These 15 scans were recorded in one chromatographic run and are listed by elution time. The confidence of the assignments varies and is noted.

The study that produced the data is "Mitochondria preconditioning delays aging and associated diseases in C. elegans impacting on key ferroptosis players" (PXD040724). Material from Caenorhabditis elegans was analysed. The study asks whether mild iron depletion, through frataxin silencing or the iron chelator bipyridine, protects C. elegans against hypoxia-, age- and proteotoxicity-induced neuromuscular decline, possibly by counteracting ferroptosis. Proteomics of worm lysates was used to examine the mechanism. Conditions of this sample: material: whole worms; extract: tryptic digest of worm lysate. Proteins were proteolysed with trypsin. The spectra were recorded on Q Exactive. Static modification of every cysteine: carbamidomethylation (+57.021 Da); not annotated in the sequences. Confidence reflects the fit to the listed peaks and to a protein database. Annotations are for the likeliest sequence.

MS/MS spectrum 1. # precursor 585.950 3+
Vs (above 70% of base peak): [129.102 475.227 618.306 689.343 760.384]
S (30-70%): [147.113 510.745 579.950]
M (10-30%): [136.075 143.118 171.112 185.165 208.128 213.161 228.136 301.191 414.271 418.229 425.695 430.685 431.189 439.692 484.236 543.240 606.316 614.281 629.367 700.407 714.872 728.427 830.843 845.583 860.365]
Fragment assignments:
* 129.102 = y1-H2O
* 143.118 = AV-CO internal
* 147.113 = y1
* 171.112 = AV internal
* 418.229 = y4
* 439.692 = b7-H2O++
* 579.950 = p-NH3+++
* 618.306 = y6
* 689.343 = y7
* 760.384 = y8
Matches:
- EWDHEKAVAAAEEAAK with an M+1 precursor: 0.90
Calculated monoisotopic mass: 1753.8271 Da; Species: Caenorhabditis elegans; Residues the ladder does not order: E1-V8, A11-E12, E13-A15

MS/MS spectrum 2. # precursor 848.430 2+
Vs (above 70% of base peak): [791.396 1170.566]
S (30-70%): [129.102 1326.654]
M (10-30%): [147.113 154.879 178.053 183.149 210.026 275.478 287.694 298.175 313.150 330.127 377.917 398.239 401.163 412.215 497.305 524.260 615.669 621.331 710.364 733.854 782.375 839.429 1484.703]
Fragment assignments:
* 129.102 = y1-H2O
* 147.113 = y1
* 183.149 = a2
* 298.175 = b3
* 313.150 = PSAG internal
* 621.331 = y5
* 733.854 = y14-H2O++
* 782.375 = y15-H2O++
* 791.396 = y15++
* 839.429 = p-NH3++
* 1170.566 = y10
* 1326.654 = y12
* 1484.703 = y14
Matches:
- LPSAGVGDMFVCSVKK with an M+1 precursor: 0.90
Calculated monoisotopic mass: 1693.8531 Da; Species: Caenorhabditis elegans; Residues the ladder does not order: G5-V6, G7-V11, C12-K15

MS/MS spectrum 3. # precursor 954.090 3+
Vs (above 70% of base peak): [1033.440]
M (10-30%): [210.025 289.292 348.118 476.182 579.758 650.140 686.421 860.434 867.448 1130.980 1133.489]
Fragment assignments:
* 348.118 = b3-H2O
* 686.421 = y6
* 1033.440 = y19++
* 1133.489 = y21++
Matches:
- DSYLDSIGTGEEDDVDEDSMPSVQKK with an M+1 precursor: 0.60

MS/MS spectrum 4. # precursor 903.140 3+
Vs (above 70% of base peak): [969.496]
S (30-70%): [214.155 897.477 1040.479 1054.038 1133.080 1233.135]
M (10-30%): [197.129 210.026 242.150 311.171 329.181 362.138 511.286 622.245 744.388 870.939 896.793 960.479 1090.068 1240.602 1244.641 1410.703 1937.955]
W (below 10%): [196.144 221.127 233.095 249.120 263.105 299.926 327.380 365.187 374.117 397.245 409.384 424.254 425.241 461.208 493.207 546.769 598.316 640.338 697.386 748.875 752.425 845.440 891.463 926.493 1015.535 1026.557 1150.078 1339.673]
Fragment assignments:
* 197.129 = PV internal
* 214.155 = a2
* 242.150 = b2
* 311.171 = b3-H2O
* 329.181 = b3
* 365.187 = y3
* 424.254 = b4-H2O
* 425.241 = b4-NH3
* 511.286 = b5-H2O
* 598.316 = PVTTQA internal
* 640.338 = b7-NH3
* 752.425 = b8-H2O
* 870.939 = y16++
* 896.793 = p-H2O+++
* 960.479 = y18-NH3++
* 1040.479 = y9
* 1054.038 = y20++
* 1133.080 = y22++
* 1233.135 = y24++
* 1240.602 = y11
* 1339.673 = y12
* 1410.703 = y13
Matches:
- QISLSAGLPVTTQAVTVNKVCSSSMK with an M+1 precursor: 0.90
Calculated monoisotopic mass: 2705.4092 Da; Species: Caenorhabditis elegans; Residues the ladder does not order: Q1-I2, S5-A6, G7-V10, T11-Q13, T16-V17, N18-S23, S24-K26

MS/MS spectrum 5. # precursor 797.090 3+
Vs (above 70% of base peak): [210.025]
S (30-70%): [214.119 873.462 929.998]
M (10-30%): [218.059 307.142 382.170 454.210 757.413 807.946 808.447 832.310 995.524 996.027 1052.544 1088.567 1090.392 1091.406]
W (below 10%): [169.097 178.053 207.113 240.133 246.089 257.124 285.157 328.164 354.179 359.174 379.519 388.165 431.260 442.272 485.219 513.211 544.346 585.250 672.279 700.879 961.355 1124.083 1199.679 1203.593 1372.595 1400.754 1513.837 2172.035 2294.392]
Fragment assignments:
* 214.119 = b3
* 257.124 = AAN internal
* 285.157 = b4
* 328.164 = AAAN internal
* 359.174 = NML internal
* 382.170 = b5-NH3
* 388.165 = AANM internal
* 431.260 = y4
* 513.211 = b6-NH3
* 544.346 = y5
* 700.879 = y13++
* 757.413 = y14++
* 807.946 = y15++
* 808.447 = y15++ iso1
* 873.462 = y16++
* 929.998 = y17++
* 995.524 = y18++
* 996.027 = y18++ iso1
* 1052.544 = y19++
* 1199.679 = y11
* 1400.754 = y13
* 1513.837 = y14
Matches:
- AAAANMLMTLNSGDKQNLLNVAK with an M+1 precursor: 0.90
- AAAAN(deam)MLMTLNSGDKQNLLNVAK: 0.10
Calculated monoisotopic mass: 2387.2301 Da; Species: Caenorhabditis elegans; Residues the ladder does not order: N11-S12, G13-L18, N20-K23

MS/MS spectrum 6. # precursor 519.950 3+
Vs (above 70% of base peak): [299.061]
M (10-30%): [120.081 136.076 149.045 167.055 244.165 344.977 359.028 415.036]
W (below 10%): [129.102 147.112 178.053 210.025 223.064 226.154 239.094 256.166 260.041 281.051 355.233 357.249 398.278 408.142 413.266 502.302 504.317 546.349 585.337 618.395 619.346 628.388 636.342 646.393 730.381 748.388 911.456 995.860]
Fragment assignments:
* 120.081 = immonium F
* 129.102 = y1-H2O
* 136.076 = immonium Y
* 147.112 = y1
* 226.154 = y2-H2O
* 244.165 = y2
* 357.249 = y3
* 398.278 = b4
* 408.142 = YED internal
* 504.317 = y4
* 618.395 = a6
* 619.346 = y5
* 628.388 = b6-H2O
* 646.393 = b6
* 730.381 = y6-H2O
* 748.388 = y6
* 911.456 = y7
Matches:
- AKVVFTYEDFLPK with an M+1 precursor: 0.99
Calculated monoisotopic mass: 1555.8286 Da; Species: Caenorhabditis elegans; Residues the ladder does not order: A1-V4, F5-T6

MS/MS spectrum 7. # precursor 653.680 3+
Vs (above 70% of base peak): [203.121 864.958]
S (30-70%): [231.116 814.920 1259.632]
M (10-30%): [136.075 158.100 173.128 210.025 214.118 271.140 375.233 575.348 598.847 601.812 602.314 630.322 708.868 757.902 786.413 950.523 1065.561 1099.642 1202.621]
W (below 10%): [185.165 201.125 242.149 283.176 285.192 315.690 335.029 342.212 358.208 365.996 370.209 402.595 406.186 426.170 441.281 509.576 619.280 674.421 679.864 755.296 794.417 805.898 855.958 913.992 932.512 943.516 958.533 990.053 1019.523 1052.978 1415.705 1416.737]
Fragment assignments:
* 173.128 = SI-CO internal
* 201.125 = SI internal
* 203.121 = a2
* 214.118 = VGG internal
* 231.116 = b2
* 271.140 = GGVG internal
* 358.208 = y3-NH3
* 375.233 = y3
* 575.348 = y5
* 601.812 = y10++
* 602.314 = y10++ iso1
* 630.322 = y11++
* 674.421 = y6
* 679.864 = y12++
* 757.902 = y14++
* 786.413 = y15++
* 814.920 = y16++
* 855.958 = y17-NH3++
* 913.992 = y18++
* 932.512 = y8-H2O
* 950.523 = y8
* 1065.561 = y9
* 1202.621 = y10
* 1259.632 = y11
* 1415.705 = y13
Matches:
- MVVGGVGVGHDEFVSIISR with an M+1 precursor: 0.99
Calculated monoisotopic mass: 1957.0091 Da; Species: Caenorhabditis elegans; Residues the ladder does not order: E12-F13, S15-I16, I17-R19

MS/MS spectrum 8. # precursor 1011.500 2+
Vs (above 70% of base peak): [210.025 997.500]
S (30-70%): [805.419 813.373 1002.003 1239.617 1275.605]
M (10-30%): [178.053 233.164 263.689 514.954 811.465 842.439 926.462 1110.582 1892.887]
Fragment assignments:
* 805.419 = y13-H2O++
* 813.373 = y6
* 926.462 = y7
* 997.500 = y8
* 1002.003 = p-H2O++
* 1110.582 = y9
* 1239.617 = y10
Matches:
- EYTQFLELALNQHCVR with an M+1 precursor: 0.85
Calculated monoisotopic mass: 2019.9836 Da; Species: Caenorhabditis elegans; Residues the ladder does not order: E1-L6, N11-R16

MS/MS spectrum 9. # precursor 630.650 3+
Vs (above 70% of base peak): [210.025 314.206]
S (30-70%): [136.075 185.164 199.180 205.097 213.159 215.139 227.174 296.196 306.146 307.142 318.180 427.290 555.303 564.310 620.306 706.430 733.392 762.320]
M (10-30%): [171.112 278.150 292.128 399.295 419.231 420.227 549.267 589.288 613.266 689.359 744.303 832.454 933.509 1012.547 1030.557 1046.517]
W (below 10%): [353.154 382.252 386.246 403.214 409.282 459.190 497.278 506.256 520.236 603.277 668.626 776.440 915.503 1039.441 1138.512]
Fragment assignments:
* 171.112 = a2
* 296.196 = TVL-H2O internal
* 307.142 = y2
* 314.206 = TVL internal
* 420.227 = y3
* 459.190 = PMTE internal
* 549.267 = y4
* 555.303 = y10-H2O++
* 564.310 = y10++
* 603.277 = y5-NH3
* 613.266 = b6-H2O
* 620.306 = y5
* 733.392 = y6
* 744.303 = b7-H2O
* 762.320 = b7
* 832.454 = y7
* 915.503 = y8-H2O
* 933.509 = y8
* 1012.547 = y9-H2O
* 1030.557 = y9
* 1138.512 = b11-H2O
Matches:
- TPMTEAMPPTVLAEICK with an M+1 precursor: 0.99
Calculated monoisotopic mass: 1887.9144 Da; Species: Caenorhabditis elegans; Residues the ladder does not order: T1-M7, C16-K17

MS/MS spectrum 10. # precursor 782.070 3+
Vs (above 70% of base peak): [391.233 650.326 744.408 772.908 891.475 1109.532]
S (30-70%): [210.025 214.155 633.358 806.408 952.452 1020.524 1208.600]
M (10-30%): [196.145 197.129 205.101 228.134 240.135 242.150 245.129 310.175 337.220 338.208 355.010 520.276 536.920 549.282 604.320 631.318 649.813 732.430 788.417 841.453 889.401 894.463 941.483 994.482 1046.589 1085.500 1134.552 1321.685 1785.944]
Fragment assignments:
* 391.233 = y3
* 520.276 = y4
* 631.318 = b5
* 633.358 = y5
* 732.430 = y6
* 744.408 = b6
* 891.475 = b7
* 1020.524 = b8
* 1046.589 = y9
* 1134.552 = b9
Matches:
- RIETMLFENYNSLVLEPFK with an M+1 precursor: 0.95
Calculated monoisotopic mass: 2342.1981 Da; Species: Caenorhabditis elegans; Residues the ladder does not order: R1-M5, N11-L13, P17-K19

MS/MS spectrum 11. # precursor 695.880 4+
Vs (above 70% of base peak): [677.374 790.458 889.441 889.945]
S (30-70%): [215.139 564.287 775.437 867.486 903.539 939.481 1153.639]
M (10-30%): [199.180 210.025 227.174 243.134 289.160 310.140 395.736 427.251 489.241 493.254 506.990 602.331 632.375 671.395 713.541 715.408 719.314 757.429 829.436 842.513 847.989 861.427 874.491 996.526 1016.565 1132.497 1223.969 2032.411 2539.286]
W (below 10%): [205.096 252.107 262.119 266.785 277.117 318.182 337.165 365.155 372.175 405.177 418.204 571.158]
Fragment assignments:
* 199.180 = LL-CO internal
* 205.096 = GF internal
* 215.139 = TI internal
* 227.174 = LL internal
* 252.107 = b2
* 262.119 = GGF internal
* 277.117 = FE internal
* 289.160 = y2
* 395.736 = b7++
* 405.177 = GFEA internal
* 418.204 = y3
* 489.241 = y4
* 493.254 = b4
* 564.287 = b5
* 602.331 = y5
* 632.375 = b12++
* 677.374 = b6
* 715.408 = y6
* 790.458 = b7
* 889.441 = y16++
* 889.945 = y16++ iso1
* 903.539 = b8
* 1016.565 = y9
* 1153.639 = y10
Matches:
- HNIQALLLVGGFEAYHSTIILAENR with an M+1 precursor: 0.99
Calculated monoisotopic mass: 2778.4817 Da; Species: Caenorhabditis elegans; Residues the ladder does not order: H1-N2, I3-Q4, G10-F12, E13-Y15, S17-I19, N24-R25

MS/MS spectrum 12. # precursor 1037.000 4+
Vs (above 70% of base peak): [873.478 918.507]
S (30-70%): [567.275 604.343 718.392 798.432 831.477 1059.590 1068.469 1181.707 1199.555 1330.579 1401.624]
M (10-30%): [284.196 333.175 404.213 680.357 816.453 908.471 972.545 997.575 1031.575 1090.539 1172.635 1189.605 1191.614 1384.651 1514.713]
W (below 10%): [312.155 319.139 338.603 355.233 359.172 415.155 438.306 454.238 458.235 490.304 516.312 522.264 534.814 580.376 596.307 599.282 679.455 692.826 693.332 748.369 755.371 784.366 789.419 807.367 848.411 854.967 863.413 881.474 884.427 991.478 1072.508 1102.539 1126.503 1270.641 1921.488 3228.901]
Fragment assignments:
* 284.196 = b3
* 355.233 = b4
* 359.172 = PNF internal
* 458.235 = PNFV internal
* 522.264 = PHSSI internal
* 596.307 = y10++
* 604.343 = y5
* 718.392 = y6
* 831.477 = y7
* 863.413 = b8
* 918.507 = y8
* 991.478 = b9
* 1090.539 = b10
* 1102.539 = y20++
* 1189.605 = b11
* 1191.614 = y10
Matches:
- GILAYTEDQVVSTDFVSDPHSSIFDTGACISLNPNFVK with an M+1 precursor: 0.90
Calculated monoisotopic mass: 4142.9783 Da; Species: Caenorhabditis elegans; Residues the ladder does not order: G1-L3, Y5-D8, S12-D18, P19-A28, C29-I30, P34-K38

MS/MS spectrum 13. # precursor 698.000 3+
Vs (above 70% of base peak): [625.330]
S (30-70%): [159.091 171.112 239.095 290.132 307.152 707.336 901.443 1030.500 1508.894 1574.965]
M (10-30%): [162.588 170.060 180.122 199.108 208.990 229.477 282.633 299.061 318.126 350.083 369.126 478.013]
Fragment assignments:
* 159.091 = immonium W
* 290.132 = a2
* 318.126 = b2
* 625.330 = y5
* 901.443 = y7
* 1030.500 = y8
Matches:
- WMSFLPTPTEEFPFFSK with an M+1 precursor: 0.90
Calculated monoisotopic mass: 2089.9859 Da; Species: Caenorhabditis elegans; Residues the ladder does not order: W1-M2, S3-T9, E11-F12, P13-K17

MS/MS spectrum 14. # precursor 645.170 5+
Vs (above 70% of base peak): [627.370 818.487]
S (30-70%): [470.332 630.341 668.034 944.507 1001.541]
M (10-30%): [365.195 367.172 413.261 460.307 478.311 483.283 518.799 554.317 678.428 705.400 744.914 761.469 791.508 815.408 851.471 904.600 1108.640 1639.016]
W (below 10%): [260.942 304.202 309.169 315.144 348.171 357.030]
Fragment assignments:
* 304.202 = y5++
* 348.171 = b3-NH3
* 365.195 = b3
* 470.332 = y4
* 483.283 = b9++
* 518.799 = b10++
* 554.317 = b11++
* 678.428 = y6
* 705.400 = y19+++
* 744.914 = y13++
* 761.469 = b7
* 791.508 = y7
* 818.487 = b8
* 851.471 = y15++
* 904.600 = y8
* 944.507 = y17++
Matches:
- QVHAVLLGFAALLGENVHNFGELLAHPILK with an M+1 precursor: 0.90
Calculated monoisotopic mass: 3219.7921 Da; Species: Caenorhabditis elegans; Residues the ladder does not order: Q1-H3, A4-L7, G14-E15, N16-V17, H18-E22, P27-K30

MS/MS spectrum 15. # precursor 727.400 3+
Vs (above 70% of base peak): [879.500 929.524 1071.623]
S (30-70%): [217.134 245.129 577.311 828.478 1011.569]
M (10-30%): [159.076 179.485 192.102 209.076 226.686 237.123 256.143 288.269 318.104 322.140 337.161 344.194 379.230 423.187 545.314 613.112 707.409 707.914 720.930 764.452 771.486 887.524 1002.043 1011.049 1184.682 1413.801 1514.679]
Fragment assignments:
* 159.076 = b2
* 322.140 = b3
* 423.187 = b4
* 545.314 = y4
* 707.409 = y12++
* 707.914 = y12++ iso1
* 771.486 = y6
* 828.478 = y14++
* 929.524 = y16++
* 1002.043 = y17-H2O++
* 1011.049 = y17++
* 1071.623 = y9
* 1413.801 = y12
Matches:
- SAYTTEITQIGKDLLAWLR with an M+1 precursor: 0.90
Calculated monoisotopic mass: 2178.1685 Da; Species: Caenorhabditis elegans; Residues the ladder does not order: S1-A2, E6-I7, T8-I10, G11-D13, A16-R19